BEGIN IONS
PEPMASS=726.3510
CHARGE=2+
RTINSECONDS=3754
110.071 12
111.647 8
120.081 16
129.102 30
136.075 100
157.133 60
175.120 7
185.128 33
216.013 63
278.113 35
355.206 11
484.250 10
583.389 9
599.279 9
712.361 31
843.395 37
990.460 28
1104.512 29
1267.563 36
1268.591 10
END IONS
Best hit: AIYNFMLDEHAK (very strong)
Calculated mass: 1450.6915 Da; Bond coverage: 8 of 11; Protein match: Serine--tRNA ligase (serS, Q8DSB7); Species: Streptococcus mutans
Fragment assignments:
- 110.07: immonium H
- 120.08: immonium F
- 129.10: y1-H2O
- 136.08: immonium Y
- 157.13: a2
- 185.13: b2
- 278.11: internal-YN
- 355.21: y3
- 484.25: y4
- 599.28: y5
- 712.36: y6
- 843.40: y7
- 990.46: y8
- 1104.51: y9
- 1267.56: y10

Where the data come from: Sample species: Streptococcus mutans serotype C. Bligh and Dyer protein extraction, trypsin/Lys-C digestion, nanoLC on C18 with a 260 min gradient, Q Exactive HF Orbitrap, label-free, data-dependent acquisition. Experimental condition: material: cytoplasmic membrane; medium: Terleckyj defined medium; genotype: sfp deletion. Digested with trypsin. The mass spectrometer was Q Exactive HF.